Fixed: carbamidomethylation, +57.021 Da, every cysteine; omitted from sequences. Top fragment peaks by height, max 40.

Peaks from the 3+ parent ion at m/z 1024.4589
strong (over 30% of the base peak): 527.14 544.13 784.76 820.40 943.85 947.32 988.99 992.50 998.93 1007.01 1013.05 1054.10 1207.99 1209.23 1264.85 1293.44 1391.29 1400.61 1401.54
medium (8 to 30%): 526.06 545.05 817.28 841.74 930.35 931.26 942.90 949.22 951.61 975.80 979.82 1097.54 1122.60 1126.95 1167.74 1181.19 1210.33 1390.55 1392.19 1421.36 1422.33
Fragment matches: 526.06 y5-H2O, 544.13 y5, 545.05 y5 iso1, 784.76 b13++, 820.40 y7, 841.74 b14++, 930.35 b8-NH3, 947.32 b8, 949.22 y8, 1126.95 b18++, 1207.99 b19++, 1264.85 b20++, 1293.44 b11, 1390.55 y11, 1400.61 b23++, 1421.36 b12, 1422.33 y23++
First choice: LNNCFANICDAQFLYDYEYLGNTPR - 90%
Molecular formula: C136H195N35O43S2
Precursor mass error: -1.3 ppm
Matched intensity: 46%
Backbone bonds with an ion: 11 of 24
Source protein: Dynein beta chain, ciliary-like (PIBRA_LOCUS8274, A0A9P0XD60)
Neutral mass: 3070.355 Da

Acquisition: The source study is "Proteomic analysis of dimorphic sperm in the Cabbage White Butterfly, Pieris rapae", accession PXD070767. This sample is of Pieris rapae rapae origin. Experimental condition: health: wild-caught adult male. Proteolysis was carried out with trypsin. Note that the data were acquired on Orbitrap Fusion Lumos with CID fragmentation. Low-resolution MS/MS; allow 0.5 m/z on fragment masses.